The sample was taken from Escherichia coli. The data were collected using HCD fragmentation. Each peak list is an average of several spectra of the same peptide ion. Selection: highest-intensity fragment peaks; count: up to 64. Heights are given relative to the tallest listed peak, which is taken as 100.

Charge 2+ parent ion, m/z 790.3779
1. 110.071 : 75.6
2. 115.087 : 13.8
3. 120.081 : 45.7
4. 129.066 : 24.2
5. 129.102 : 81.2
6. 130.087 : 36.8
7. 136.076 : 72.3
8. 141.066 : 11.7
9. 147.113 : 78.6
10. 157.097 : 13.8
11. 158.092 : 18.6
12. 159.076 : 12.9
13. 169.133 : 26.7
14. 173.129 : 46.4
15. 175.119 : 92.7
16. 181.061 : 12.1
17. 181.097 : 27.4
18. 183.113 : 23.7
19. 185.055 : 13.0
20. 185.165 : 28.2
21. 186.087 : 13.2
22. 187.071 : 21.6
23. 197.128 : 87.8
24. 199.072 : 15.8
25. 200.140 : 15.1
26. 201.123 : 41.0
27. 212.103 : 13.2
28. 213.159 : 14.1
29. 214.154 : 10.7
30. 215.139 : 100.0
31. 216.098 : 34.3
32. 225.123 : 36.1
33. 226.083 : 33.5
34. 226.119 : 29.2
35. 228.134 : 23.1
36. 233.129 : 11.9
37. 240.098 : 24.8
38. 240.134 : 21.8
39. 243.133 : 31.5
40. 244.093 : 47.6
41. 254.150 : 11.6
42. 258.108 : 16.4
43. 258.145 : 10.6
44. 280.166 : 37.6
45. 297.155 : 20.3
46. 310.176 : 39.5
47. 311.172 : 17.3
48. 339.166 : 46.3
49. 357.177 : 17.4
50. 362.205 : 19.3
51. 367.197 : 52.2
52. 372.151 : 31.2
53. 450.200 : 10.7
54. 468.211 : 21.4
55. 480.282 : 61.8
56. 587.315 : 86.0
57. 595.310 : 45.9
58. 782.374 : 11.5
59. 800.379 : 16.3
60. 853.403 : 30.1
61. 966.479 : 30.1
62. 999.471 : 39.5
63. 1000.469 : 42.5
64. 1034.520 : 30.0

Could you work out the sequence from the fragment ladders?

The neutral mass is 1578.741 Da for the 2+ precursor at m/z 790.3779.

Beginning at water plus a proton (19.018), read the y ions from the C-terminus:
y1 147.113: +128.095 = K
y2 310.176: +163.063 = Y
y3 367.197: +57.021 = G
y4 480.282: +113.085 = L/I
y5 595.310: +115.028 = perhaps D
y7 853.403: +258.093 = perhaps E + E
y8 966.479: +113.076 = L/I
Interval from the last y ion to the full peptide (MH+): 613.27 = a gap, not read here

b ladder, read from the N-terminal end, beginning with a proton (1.007):
b2 243.133: +242.126 = perhaps E + L/I, or K + N (order unknown)
b3 357.177: +114.044 = N

Given the precursor mass, the b ion at 357.177 and the y ion at 966.479 break bonds that are 257.10 apart: perhaps A + W, or E + Q (order unknown)

Partial sequence: <gap 242.126>N<gap 257.10>L<gap 258.093><gap 115.028>LGYK. Leu and Ile weigh the same, so both are written L.

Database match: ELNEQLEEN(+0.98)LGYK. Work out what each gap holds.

- EL: calculated 242.127, observed 242.126
- EQ: calculated 257.101, observed 257.10
- EE: calculated 258.085, observed 258.093
- N(+0.98): calculated 115.027, observed 115.028
Calculated mass 1578.741 Da; observed 1578.741 Da.

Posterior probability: 99%
Fragment assignments: y1-H2O = 129.102 | y1-NH3 = 130.087 | Imm-Y = 136.076 | y1 = 147.113 | a2 = 215.139 | b2-H2O = 225.123 | b2 = 243.133 | y2 = 310.176 | b3-H2O = 339.166 | b3 = 357.177 | y3 = 367.197 | NEQ internal = 372.151 | b4-H2O = 468.211 | y4 = 480.282 | y5 = 595.310 | y7 = 853.403 | y8 = 966.479